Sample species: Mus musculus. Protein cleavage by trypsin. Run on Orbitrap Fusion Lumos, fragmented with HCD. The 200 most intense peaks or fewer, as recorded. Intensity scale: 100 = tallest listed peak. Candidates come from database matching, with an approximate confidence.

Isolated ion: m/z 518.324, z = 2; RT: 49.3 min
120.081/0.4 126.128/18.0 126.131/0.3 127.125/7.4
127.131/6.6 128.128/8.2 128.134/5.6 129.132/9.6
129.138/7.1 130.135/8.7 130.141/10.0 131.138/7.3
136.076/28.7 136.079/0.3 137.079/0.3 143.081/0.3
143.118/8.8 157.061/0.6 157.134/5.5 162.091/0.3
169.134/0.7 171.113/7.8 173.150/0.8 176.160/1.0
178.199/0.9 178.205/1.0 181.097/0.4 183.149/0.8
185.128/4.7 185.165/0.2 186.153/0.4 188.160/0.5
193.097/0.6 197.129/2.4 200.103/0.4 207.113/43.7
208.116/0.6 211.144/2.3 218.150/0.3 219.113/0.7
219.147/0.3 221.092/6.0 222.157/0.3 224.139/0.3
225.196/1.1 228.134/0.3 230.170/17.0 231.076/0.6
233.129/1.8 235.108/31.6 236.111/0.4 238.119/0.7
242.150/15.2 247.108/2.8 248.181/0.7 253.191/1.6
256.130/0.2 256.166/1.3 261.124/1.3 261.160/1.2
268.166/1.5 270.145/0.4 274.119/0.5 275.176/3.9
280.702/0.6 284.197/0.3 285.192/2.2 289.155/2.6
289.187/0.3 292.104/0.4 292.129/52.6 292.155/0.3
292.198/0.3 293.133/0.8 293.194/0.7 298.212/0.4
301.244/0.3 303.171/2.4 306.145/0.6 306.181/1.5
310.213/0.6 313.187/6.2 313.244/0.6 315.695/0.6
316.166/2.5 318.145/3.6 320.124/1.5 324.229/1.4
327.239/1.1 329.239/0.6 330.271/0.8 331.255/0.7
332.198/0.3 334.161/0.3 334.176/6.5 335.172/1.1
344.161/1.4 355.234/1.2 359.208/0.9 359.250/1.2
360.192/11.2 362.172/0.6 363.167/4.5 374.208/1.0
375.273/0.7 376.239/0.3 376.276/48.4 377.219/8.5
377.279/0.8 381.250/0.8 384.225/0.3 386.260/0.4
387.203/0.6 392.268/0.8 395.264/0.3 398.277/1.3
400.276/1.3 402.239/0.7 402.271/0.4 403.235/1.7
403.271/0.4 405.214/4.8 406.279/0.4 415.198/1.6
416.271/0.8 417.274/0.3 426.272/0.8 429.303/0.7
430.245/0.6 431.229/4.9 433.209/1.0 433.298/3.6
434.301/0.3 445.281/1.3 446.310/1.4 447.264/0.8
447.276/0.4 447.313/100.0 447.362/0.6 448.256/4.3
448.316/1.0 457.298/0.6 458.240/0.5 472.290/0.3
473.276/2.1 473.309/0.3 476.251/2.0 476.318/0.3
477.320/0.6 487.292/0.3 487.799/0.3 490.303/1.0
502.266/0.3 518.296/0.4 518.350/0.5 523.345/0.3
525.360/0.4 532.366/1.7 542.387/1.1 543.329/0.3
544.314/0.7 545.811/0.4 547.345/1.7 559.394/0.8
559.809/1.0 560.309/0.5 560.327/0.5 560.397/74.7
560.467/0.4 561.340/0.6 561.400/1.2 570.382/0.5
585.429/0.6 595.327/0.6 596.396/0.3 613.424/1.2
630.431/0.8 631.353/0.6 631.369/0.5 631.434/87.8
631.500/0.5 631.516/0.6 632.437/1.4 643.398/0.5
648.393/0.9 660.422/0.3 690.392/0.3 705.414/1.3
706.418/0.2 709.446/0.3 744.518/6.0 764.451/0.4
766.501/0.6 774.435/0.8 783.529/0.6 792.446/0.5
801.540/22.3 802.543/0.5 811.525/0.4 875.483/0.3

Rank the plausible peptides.
  AYGLALAK[TMT6plex], probability 0.99

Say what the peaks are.
126.128	reporter
126.131	reporter
127.125	reporter
127.131	reporter
128.128	reporter
128.134	reporter
129.132	reporter
129.138	reporter
130.135	reporter
130.141	reporter
131.138	reporter
136.076	immonium Y
137.079	immonium Y isotope
143.118	internal-GL-CO
157.134	internal-LA-CO
171.113	internal-GL
185.128	internal-LA
193.097	internal-YG-CO
207.113	a2
208.116	a2 isotope
221.092	internal-YG
230.170	whole tag
235.108	b2
236.111	b2 isotope
242.150	internal-GLA
256.166	internal-ALA
274.119	b3-H2O
292.129	b3
293.133	b3 isotope
298.212	internal-LAL
334.176	internal-YGL
355.234	internal-GLAL
359.250	y1-NH3
376.276	y1
377.219	a4
377.279	y1 isotope
387.203	b4-H2O
405.214	b4
429.303	y2-H2O
447.313	y2
448.256	a5
448.316	y2 isotope
458.240	b5-H2O
476.251	b5
542.387	y3-H2O
560.397	y3
561.400	y3 isotope
613.424	y4-H2O
631.434	y4
632.437	y4 isotope
744.518	y5
801.540	y6
802.543	y6 isotope

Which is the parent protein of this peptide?
Transketolase-like protein 2 (Tktl2, Q9D4D4), residues 325 to 332 (other genes whose proteins hold it: 1).

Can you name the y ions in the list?
y1, y2, y3, y4, y5 and y6.